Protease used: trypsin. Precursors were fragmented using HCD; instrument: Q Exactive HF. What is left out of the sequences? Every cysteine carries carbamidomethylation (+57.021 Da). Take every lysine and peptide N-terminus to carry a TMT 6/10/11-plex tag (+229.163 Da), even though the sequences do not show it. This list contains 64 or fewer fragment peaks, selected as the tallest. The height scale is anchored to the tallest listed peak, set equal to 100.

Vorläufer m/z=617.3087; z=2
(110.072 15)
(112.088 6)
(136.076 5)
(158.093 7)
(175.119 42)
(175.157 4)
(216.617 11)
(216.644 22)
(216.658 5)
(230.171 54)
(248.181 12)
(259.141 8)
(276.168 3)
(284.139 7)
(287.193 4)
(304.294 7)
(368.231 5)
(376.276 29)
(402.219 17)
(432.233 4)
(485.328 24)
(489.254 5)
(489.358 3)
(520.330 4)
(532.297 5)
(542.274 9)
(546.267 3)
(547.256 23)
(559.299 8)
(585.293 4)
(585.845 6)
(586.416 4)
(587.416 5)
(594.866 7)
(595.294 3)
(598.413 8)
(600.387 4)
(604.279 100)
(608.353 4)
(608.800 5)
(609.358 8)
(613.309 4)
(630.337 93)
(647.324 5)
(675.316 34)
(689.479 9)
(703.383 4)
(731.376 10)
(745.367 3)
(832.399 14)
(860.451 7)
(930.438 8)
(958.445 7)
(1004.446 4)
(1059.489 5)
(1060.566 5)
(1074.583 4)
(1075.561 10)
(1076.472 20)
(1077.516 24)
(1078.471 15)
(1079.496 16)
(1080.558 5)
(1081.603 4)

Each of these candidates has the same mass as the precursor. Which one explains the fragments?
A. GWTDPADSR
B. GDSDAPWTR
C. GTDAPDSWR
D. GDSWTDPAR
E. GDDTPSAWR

Best fit: B
Totals of matched b and y ions: 3 for A, 13 for B, 3 for C, 7 for D and 6 for E.

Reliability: 99%
Assignments: 112.088 is immonium R-NH3; 158.093 is y1-NH3; 175.119 is y1; 230.171 is intact tag; 259.141 is y2-NH3; 276.168 is y2; 284.139 is PW internal; 287.193 is b1; 402.219 is b2; 489.254 is b3; 542.274 is y4-NH3; 559.299 is y4; 604.279 is b4; 608.800 is parent-NH3²⁺; 613.309 is y5-NH3; 630.337 is y5; 647.324 is a5; 675.316 is b5; 745.367 is y6; 832.399 is y7; 958.445 is b7; 1059.489 is b8